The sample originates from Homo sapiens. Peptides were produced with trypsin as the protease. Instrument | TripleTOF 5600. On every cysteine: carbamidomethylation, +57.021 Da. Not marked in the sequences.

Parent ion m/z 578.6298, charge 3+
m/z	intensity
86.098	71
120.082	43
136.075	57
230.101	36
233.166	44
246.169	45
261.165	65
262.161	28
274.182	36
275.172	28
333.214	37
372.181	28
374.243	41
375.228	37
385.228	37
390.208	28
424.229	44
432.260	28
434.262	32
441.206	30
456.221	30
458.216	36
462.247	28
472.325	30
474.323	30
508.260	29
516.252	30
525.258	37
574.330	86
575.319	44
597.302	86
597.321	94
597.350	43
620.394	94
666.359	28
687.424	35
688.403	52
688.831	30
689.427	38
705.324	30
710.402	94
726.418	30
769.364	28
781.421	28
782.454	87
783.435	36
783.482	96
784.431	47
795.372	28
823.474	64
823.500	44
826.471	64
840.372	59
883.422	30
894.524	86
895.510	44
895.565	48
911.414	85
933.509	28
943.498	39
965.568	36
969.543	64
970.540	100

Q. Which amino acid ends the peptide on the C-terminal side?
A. Lysine, K.

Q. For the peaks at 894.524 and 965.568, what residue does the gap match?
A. A difference of 71.044 is observed; it matches alanine (A), residue mass 71.037.

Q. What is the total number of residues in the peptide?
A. Residue count: 15.

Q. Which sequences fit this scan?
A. FCLQYGAALIYTSVK
Conf.: 98%

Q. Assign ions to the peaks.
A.
y3	333.21
y4	434.26
y5	597.32
y6	710.40
y7	823.50
y8	894.52
y9	965.57
b7	840.37
b8	911.41
Imm-L/I	86.10
Imm-F	120.08
Imm-Y	136.08

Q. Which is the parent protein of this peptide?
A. Cytoplasmic dynein 1 light intermediate chain 1 (DYNC1LI1, Q9Y6G9), residues 274 to 288; number of other genes with the same peptide: 1.

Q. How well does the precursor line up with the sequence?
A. The computed m/z is 578.6359; the error is therefore -10.5 ppm.